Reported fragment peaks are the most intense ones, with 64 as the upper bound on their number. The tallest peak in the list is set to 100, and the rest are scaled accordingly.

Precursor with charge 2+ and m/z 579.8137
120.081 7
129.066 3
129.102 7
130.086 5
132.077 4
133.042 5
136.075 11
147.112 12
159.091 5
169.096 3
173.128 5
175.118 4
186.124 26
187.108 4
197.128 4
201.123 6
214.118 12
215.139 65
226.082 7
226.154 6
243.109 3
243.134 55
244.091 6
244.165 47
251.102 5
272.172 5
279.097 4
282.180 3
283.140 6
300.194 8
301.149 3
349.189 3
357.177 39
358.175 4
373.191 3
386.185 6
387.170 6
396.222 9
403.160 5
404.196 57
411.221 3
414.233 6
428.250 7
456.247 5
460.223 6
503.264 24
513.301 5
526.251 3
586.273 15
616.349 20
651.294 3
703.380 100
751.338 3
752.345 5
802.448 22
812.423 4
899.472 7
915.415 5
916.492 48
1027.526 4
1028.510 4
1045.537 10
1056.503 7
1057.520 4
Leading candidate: LENVSLVC(cam)PK
How sure: very strong
Lower-ranked matches: none
Modified residues: carbamidomethylation on C8 | Molecular formula: C50H87N13O16S | Calculated monoisotopic mass: 1157.6114 Da | Intensity explained: 84% | Cleavages seen: 9 of 9 | Observed mass: 1157.613 Da | Order not shown by the fragments: none
Labelled peaks:
120.081 7 unknown
129.066 3 unknown
129.102 7 y1-H2O
130.086 5 y1-NH3
132.077 4 unknown
133.042 5 C(cam) immonium
136.075 11 unknown
147.112 12 y1
159.091 5 unknown
169.096 3 int. VS-H2O
173.128 5 int. SL-CO
175.118 4 unknown
186.124 26 int. NV-CO
187.108 4 int. VS
197.128 4 unknown
201.123 6 int. SL
214.118 12 int. NV
215.139 65 a2
226.082 7 int. EN-H2O
226.154 6 y2-H2O
243.109 3 unknown
243.134 55 b2
244.091 6 int. EN
244.165 47 y2
251.102 5 unknown
272.172 5 unknown
279.097 4 unknown
282.180 3 int. VSL-H2O
283.140 6 int. NVS-H2O
300.194 8 int. VSL
301.149 3 int. NVS
349.189 3 unknown
357.177 39 b3
358.175 4 unknown
373.191 3 int. LVC(cam)
386.185 6 y3-H2O
387.170 6 y3-NH3
396.222 9 unknown
403.160 5 unknown
404.196 57 y3
411.221 3 unknown
414.233 6 int. NVSL
428.250 7 a4
456.247 5 b4
460.223 6 int. SLVC(cam)
503.264 24 y4
513.301 5 unknown
526.251 3 b5-NH3
586.273 15 unknown
616.349 20 y5
651.294 3 unknown
703.380 100 y6
751.338 3 unknown
752.345 5 unknown
802.448 22 y7
812.423 4 unknown
899.472 7 y8-NH3
915.415 5 unknown
916.492 48 y8
1027.526 4 y9-H2O
1028.510 4 y9-NH3
1045.537 10 y9
1056.503 7 unknown
1057.520 4 unknown

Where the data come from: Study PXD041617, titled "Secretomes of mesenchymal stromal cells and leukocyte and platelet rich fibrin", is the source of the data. Species sampled: Homo sapiens. The sample: material: L-PRF conditioned medium; extract: conditioned medium, 3 kDa ultrafiltration. Digestion of the proteins employed trypsin. Measured on LTQ Orbitrap Elite (HCD).